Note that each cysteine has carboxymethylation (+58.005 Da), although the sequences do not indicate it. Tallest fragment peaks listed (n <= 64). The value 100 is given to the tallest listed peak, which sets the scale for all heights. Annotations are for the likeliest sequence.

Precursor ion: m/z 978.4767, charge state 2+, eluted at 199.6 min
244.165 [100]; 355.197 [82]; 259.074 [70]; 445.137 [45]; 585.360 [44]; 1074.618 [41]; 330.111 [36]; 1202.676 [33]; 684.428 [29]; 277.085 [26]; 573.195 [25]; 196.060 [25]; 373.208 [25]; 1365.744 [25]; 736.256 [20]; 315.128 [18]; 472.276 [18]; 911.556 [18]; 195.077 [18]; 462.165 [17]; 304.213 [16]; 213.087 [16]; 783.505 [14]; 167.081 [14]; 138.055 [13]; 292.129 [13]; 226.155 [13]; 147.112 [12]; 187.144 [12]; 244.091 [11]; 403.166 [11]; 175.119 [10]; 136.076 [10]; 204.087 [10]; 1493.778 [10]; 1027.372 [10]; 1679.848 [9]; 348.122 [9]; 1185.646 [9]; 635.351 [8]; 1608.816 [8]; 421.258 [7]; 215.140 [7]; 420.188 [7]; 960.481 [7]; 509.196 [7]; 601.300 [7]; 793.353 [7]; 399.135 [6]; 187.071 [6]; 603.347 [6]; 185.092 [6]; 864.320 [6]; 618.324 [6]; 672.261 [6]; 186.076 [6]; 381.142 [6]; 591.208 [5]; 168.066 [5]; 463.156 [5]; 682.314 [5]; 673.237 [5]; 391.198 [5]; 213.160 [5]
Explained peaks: y1 +K = 147.112; y2 +P = 244.165; y3 +E = 373.208; y4 +V = 472.276; y5 +L = 585.360; y6 +V = 684.428; y8 +QV = 911.556; y9 +Y = 1074.618; y10 +Q = 1202.676; y11 +Y = 1365.744; y13 +DQ = 1608.816; y14 +A = 1679.848; b2 +EM(+15.99) = 277.085; b3 +A = 348.122; b5 +DQ = 591.208; y2-H2O = 226.155; y3-H2O = 355.197; y10-NH3 = 1185.646; b2-CH4SO = 213.087; b2-H2O = 259.074; b3-H2O = 330.111; b4-H2O = 445.137; b5-H2O = 573.195; b6-H2O = 736.256; b7-H2O = 864.320; b8-H2O = 1027.372; internal AD = 187.071; internal VL = 213.160; internal DQ = 244.091; internal QY = 292.129; internal ADQ = 315.128; internal YQV = 391.198; internal QYQ = 420.188; internal M(+15.99)ADQ = 462.165; immonium Y = 136.076
Potential peptides:
1. EM(+15.99)ADQYQYQVVLVEPK 99%
Modified residues: oxidation on M2
Molecular formula: C87H134N20O29S
Calculated mass: 1954.9346 Da
Precursor error: +2.2 ppm
Cleavages seen: 12 of 15
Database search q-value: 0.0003
Neutral mass: 1954.939 Da
Termini: one end was not made by the enzyme
Residues whose order the peaks leave open: E1-M2, D4-Q5, Q9-V10

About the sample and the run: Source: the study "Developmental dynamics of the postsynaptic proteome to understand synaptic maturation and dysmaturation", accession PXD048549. Organisms in this study: Callithrix jacchus and Mus musculus. Conditions of this sample: health: normal; time: adult; extract: postsynaptic density fraction. For digestion, trypsin was used. The measurements used Q Exactive HF-X as the mass spectrometer and HCD for fragmentation.